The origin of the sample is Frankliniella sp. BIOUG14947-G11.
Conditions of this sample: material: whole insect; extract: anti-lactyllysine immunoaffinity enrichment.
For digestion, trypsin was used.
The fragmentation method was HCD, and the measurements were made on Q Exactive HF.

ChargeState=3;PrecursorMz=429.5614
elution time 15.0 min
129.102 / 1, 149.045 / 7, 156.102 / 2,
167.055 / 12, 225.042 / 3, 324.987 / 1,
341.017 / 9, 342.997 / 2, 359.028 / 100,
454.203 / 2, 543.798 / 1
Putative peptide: EADRPGSK[Lactyl]LNK
Conf.: doubtful
Ions assigned:
129.102 / 1 [y1-H2O+], 149.045 / 7 [?], 156.102 / 2 [?],
167.055 / 12 [?], 225.042 / 3 [?], 324.987 / 1 [?],
341.017 / 9 [?], 342.997 / 2 [?], 359.028 / 100 [?],
454.203 / 2 [b4-H2O+], 543.798 / 1 [y9++]